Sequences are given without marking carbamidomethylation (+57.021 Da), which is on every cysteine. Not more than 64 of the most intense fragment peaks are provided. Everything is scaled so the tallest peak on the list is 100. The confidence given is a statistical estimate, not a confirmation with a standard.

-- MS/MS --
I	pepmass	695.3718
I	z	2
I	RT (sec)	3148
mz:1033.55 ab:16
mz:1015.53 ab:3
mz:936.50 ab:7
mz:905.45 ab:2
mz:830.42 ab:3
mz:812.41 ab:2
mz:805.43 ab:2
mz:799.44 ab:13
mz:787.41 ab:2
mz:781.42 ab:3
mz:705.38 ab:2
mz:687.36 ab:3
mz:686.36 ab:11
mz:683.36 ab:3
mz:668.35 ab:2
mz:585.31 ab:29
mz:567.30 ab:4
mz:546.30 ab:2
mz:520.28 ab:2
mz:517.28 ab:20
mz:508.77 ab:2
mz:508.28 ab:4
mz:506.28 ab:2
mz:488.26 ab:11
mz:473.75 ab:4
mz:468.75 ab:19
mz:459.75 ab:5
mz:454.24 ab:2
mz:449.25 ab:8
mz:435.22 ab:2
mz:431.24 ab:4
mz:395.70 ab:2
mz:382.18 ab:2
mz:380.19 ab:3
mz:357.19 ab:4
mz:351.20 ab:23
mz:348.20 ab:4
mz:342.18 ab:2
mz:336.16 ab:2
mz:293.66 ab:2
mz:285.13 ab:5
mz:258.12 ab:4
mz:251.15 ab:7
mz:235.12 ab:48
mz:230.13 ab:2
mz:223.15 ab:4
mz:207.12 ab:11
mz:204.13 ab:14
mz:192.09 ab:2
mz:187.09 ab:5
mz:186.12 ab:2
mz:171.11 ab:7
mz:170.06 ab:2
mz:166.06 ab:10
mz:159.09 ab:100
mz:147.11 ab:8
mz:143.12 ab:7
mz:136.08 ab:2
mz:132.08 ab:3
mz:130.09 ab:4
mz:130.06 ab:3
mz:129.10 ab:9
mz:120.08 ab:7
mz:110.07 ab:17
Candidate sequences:
  VAWPHLTPHFGK (confidence 0.99)
Precursor mass error: -4.5 ppm; Explained intensity: 85%; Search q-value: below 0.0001; Taxon: Nitrospira moscoviensis; Observed mass: 1388.729 Da
Identified fragments:
110.07	H immonium
120.08	F immonium
129.10	y1-H2O
130.09	y1-NH3
143.12	a2
147.11	y1
159.09	W immonium
171.11	b2
186.12	y2-H2O
204.13	y2
207.12	int(PH-CO)
223.15	int(HL-CO)
230.13	int(AW-CO)
235.12	int(PH)
251.15	int(HL)
258.12	int(AW)
285.13	int(HF)
336.16	int(TPH)
348.20	int(PHL)
351.20	y3
357.19	b3
382.18	int(PHF)
449.25	int(PHLT)
454.24	b4
459.75	y8-H2O++
468.75	y8++
488.26	y4
508.28	y9-H2O++
517.28	y9++
520.28	b9++
546.30	int(PHLTP)
585.31	y5
668.35	y6-H2O
683.36	int(PHLTPH)
686.36	y6
799.44	y7
805.43	b7
936.50	y8
1033.55	y9

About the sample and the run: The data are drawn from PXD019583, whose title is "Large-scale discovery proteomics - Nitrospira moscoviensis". Species: Nitrospira moscoviensis. Sample details: run type: fraction series; strain: M-1; genome: NZ_CP011801.1; material: cells; medium: NOB mineral salts medium with nitrite; setting: membrane bioreactor, steady state; extract: soluble protein fraction, high pH reversed-phase fractionated; fraction: high pH fraction 8. Digested with trypsin. Instrument used: Q Exactive.